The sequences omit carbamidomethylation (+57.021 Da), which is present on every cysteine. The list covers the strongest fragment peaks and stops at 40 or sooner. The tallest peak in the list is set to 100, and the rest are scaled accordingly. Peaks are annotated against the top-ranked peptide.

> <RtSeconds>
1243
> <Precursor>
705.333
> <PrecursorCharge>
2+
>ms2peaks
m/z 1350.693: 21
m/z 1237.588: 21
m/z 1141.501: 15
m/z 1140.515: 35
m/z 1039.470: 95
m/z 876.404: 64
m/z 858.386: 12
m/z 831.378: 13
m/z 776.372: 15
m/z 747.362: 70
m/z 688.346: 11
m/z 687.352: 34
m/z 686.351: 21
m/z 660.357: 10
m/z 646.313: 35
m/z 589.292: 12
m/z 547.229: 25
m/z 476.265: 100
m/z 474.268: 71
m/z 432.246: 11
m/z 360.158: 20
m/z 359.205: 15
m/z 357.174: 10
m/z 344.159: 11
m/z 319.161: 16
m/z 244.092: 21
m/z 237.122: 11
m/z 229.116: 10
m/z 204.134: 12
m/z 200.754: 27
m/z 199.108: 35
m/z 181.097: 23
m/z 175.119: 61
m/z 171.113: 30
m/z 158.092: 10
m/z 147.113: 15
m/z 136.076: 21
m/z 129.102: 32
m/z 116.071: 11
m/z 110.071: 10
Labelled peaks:
mz,ion
175.12,y1
474.27,y4
589.29,y5
646.31,y6
747.36,y7
876.40,y8
1039.47,y9
1140.52,y10
158.09,y1-NH3
858.39,y8-H2O
171.11,internal TP-CO
181.10,internal TP-H2O
199.11,internal TP
229.12,internal LD
244.09,internal GN(deam)A
357.17,internal GN(deam)AL
136.08,Imm-Y
Assignment: ATPTYETGN(deam)ALDR
Confidence: 99%
Molecular formula: C59H92N16O24 | Theoretical neutral mass: 1408.6470 Da | Cleavages seen: 8 of 12 | Source protein: Fibrillin-2 (LOC100577456, A0A7M7MRJ5) | Position in protein: 118-130 | Taxon: Apis mellifera | Measured neutral mass: 1408.651 Da | Order taken from the database: A1-P3, A10-D12

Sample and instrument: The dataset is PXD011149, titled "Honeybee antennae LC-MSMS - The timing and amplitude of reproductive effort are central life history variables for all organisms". Biological source: Apis mellifera. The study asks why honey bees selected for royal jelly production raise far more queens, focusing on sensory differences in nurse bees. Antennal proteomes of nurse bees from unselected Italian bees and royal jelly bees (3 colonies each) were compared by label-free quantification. The proteins were cleaved with trypsin. Data were collected on Q Exactive.